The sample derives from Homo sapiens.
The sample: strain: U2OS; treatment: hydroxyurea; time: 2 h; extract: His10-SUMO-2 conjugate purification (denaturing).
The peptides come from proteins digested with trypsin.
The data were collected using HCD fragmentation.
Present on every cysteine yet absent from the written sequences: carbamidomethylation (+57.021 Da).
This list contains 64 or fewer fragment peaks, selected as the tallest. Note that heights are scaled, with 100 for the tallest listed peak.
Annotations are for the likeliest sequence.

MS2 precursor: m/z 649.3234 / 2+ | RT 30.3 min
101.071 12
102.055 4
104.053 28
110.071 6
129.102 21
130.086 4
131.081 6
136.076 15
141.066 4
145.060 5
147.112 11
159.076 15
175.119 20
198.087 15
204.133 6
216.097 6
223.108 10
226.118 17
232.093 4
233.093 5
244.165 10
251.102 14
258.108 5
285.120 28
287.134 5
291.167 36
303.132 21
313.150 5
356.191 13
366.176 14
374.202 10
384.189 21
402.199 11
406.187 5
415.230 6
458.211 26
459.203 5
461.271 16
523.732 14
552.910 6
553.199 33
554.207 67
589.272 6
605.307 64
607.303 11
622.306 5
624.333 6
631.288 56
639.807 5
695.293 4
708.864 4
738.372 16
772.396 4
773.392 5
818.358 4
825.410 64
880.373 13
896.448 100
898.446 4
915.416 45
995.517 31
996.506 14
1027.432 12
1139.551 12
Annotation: y1 (147.112), y2 (204.133), y3 (291.167), y5 (461.271), y6 (624.333), y7 (738.372), y8 (825.410), y9 (896.448), y10 (995.517), y12 (1139.551), b2 (159.076), b3 (216.097), b4 (303.132), b5 (402.199), y1-H2O (129.102), y1-NH3 (130.086), y6-NH3 (607.303), b2-H2O (141.066), b3-H2O (198.087), b4-H2O (285.120), b5-H2O (384.189), a2 (131.081), a5 (374.202), SG internal (145.060), SGS internal (232.093), imm. Y (136.076)
Candidates, best first: {"ASGSVASNYGISGK": 0.99}
Formula: C54H88N16O21
Theoretical neutral mass: 1296.6310 Da
Mass error: +1.0 ppm
Share of listed intensity explained: 46%
Backbone bonds with an ion: 11 of 13
Protein: Zinc finger homeobox protein 4 (ZFHX4, Q86UP3)
Organism: Homo sapiens